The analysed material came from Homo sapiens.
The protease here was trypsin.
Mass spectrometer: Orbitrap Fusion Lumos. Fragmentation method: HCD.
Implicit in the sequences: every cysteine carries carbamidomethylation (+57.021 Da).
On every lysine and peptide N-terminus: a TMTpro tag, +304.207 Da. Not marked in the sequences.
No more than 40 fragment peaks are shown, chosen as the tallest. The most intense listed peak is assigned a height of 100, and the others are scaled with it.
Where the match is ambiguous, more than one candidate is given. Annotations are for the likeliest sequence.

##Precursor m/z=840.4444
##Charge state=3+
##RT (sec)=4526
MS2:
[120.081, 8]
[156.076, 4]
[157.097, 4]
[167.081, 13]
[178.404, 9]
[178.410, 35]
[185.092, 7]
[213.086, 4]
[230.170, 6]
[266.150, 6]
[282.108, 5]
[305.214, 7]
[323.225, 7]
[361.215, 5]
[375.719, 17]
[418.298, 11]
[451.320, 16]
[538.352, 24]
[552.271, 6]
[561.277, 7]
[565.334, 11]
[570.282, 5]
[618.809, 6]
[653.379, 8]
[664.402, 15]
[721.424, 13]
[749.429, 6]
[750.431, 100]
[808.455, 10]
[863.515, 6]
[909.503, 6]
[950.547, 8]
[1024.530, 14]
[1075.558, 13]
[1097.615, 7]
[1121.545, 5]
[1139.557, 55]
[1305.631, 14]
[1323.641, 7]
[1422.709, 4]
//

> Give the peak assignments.
451.32: y1 +K, 538.35: y2 +S, 653.38: y3 +D, 750.43: y4 +P, 375.72: y4++, 863.52: y5 +L, 950.55: y6 +S, 1097.62: y7 +F, 418.30: b1 +I, 565.33: b2 +M[Oxidation], 664.40: b3 +V, 721.42: b4 +G, 808.46: b5 +S, 909.50: b6 +T, 1024.53: b7 +D, 1139.56: b8 +D, 1323.64: b10 +PS, 1422.71: b11 +V, 1075.56: b8-CH4SO, 1121.55: b8-H2O, 1305.63: b10-H2O, 157.10: internal VG, 167.08: internal PS-H2O, 185.09: internal PS, 213.09: internal DP, 120.08: Imm-F, 305.21: tag ion

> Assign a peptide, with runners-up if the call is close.
IM[Oxidation]VGSTDDPSVFSLPDSK [99%]